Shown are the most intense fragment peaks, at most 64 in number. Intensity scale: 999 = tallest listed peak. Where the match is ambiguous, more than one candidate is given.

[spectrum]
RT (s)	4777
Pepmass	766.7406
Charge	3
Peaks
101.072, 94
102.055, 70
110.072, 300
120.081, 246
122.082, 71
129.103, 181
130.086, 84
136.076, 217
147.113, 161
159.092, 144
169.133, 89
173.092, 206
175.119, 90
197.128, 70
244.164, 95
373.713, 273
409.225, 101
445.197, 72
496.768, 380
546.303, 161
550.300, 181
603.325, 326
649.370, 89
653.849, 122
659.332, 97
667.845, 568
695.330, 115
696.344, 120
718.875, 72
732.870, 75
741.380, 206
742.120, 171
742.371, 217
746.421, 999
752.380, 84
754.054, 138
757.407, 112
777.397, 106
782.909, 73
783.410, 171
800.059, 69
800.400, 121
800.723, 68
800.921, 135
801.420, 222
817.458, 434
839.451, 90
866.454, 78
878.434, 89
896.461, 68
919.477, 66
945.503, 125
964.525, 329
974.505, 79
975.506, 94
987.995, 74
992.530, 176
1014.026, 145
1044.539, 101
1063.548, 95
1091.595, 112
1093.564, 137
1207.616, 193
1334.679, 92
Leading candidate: ATVHVRVNDVNEFAPVFVER 0.99
Chemical formula: C103H160N30O30 | Theoretical neutral mass: 2297.1917 Da | Mass error: +3.6 ppm | Bonds covered: 12 of 19 | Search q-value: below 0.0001 | Source protein: Calsyntenin-3 (Clstn3, Q99JH7) | Species: Mus musculus | Stretches of unproven order: A1-T2, V5-D9, F17-E19
Explained peaks:
102.055: imm. E
110.072: imm. H
120.081: imm. F
169.133: int PV-CO
173.092: b2+
175.119: y1+
197.128: int PV
244.164: a3+
373.713: y6++
409.225: b4+
496.768: b9++
546.303: b10++
550.300: y4+
603.325: b11++
649.370: y5+
653.849: y11++
659.332: b12-NH3++
667.845: b12++
732.870: b13-NH3++
741.380: b13++
746.421: y6+
817.458: y7+
866.454: b16-NH3++
945.503: y16++
964.525: y8+
975.506: b9-NH3+
992.530: b9+
1014.026: y17++
1091.595: b10+
1093.564: y9+
1207.616: y10+
1334.679: b12+

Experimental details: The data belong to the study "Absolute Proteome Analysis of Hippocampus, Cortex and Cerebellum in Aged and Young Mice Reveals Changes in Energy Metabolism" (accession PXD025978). The specimen is from Mus musculus. Sample details: strain: C57BL/10J; extract: SDS lysate, MED FASP LysC and trypsin digest. The peptides result from digestion with trypsin. How were the spectra acquired? On Q Exactive HF, using HCD.